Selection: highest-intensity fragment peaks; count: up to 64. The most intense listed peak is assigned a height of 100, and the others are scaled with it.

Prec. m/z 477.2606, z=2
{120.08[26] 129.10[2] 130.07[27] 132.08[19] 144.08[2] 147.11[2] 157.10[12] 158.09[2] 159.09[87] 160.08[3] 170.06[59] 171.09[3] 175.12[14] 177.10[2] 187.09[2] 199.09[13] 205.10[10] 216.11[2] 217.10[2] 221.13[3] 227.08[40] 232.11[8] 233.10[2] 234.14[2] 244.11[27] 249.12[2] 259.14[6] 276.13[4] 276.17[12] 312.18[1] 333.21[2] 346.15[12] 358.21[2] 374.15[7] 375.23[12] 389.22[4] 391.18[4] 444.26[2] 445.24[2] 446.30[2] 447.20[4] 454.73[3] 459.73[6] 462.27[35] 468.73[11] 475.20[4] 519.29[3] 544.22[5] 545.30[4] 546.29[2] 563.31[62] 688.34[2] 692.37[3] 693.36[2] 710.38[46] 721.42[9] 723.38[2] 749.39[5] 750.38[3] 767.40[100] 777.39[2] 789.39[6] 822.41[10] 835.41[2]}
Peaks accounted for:
mz,ion
147.11,y1 +K
234.14,y2 +S
333.21,y3 +V
446.30,y4 +L
721.42,y6 +FQ
233.10,b2 +TM
129.10,y1-H2O
789.39,b7-H2O
205.10,a2
120.08,imm F
Best hit: TMFQLVSK
Assignment confidence: good
Not ruled out: none close
PTMs: none
Elemental formula: C43H72N10O12S
Matched intensity: 8%
Backbone bonds with an ion: 5 of 7
Protein: Pattern-formation protein/guanine nucleotide exchange factor (A0A0F7SK31)
Position in protein: 795-802
Protein's organism: Phaffia rhodozyma
Neutral mass: 952.507 Da
Stretches of unproven order: T1-M2, F3-Q4
Further peaks fit a co-eluting peptide: WGFTSVTR, charge 2, m/z 477.25; its peaks: y1 175.12, b2 244.11, y2 276.17, y3 375.23, b3 391.18, y4 462.27, y5 563.31, y6 710.38, y7 767.40

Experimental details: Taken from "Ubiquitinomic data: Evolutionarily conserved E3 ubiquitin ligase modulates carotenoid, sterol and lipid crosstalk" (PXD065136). In terms of species, the sample is from Phaffia rhodozyma. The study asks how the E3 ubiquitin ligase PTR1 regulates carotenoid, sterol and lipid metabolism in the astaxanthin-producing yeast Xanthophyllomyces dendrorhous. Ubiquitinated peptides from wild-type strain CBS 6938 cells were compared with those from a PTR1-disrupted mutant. Sample details: strain: CBS 6938; material: cells; time: 12 h culture; extract: K-ε-GG ubiquitin remnant peptide enrichment. Peptides were produced with trypsin as the protease. Instrument: Q Exactive HF-X, HCD.